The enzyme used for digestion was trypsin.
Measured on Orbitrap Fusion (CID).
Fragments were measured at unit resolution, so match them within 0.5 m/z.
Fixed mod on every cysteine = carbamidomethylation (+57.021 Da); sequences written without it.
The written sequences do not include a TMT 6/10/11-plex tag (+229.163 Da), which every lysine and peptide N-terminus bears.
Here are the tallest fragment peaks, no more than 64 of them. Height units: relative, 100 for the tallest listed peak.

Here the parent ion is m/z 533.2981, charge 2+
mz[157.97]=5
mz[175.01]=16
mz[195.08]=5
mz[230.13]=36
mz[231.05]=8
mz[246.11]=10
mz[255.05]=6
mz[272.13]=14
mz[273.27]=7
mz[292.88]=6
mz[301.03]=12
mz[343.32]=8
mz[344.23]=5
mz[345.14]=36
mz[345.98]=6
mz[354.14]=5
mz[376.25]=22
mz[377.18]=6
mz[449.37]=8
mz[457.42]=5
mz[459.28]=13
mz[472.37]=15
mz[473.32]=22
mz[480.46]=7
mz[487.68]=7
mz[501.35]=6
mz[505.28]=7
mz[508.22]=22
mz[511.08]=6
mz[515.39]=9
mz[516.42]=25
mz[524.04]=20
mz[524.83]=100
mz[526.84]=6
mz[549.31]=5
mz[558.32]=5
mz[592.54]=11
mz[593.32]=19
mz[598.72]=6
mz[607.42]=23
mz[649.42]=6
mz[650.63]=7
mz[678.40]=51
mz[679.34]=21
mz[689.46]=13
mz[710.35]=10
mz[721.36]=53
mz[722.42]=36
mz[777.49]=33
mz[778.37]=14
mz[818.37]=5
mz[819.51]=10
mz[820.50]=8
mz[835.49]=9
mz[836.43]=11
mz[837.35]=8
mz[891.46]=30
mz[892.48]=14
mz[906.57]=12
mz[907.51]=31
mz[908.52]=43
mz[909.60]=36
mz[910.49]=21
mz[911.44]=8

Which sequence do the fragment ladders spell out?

The neutral mass is 1064.582 Da for the 2+ precursor at m/z 533.2981.

y series, read from the C-terminus, starting from water plus a proton (19.018):
y1 175.01: +155.99 = R
y? 459.28: +284.27 = possibly F + H, or H + M(+15.99), or Q + R
y? 558.32: +99.04 = V
y? 721.36: +163.04 = Y
Intact peptide (MH+) less the final y ion: 344.23 = D with the terminal +229.16

b ions in order from the N-terminus, measured from a proton (1.007):
b1 345.14: +344.13 = D with the terminal +229.16
b2 508.22: +163.08 = Y
b3 607.42: +99.20 = V
b4 678.40: +70.98 = A
b5 777.49: +99.09 = V
b6 891.46: +113.97 = N
What is left from the last b ion to MH+ less water: 156.12 = R

The matched peptide reads DYVAVNR and has a calculated mass of 1064.582 Da.

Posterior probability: 0.99
Explained peaks: y1-NH3+ (157.97); y1+ (175.01); y4++ (230.13); y2-NH3+ (272.13); b1+ (345.14); y4+ (459.28); b2+ (508.22); y5+ (558.32); b3+ (607.42); b4+ (678.40); b4+ iso1 (679.34); y6+ (721.36); b5+ (777.49); b5+ iso1 (778.37); b6+ (891.46); b6+ iso1 (892.48)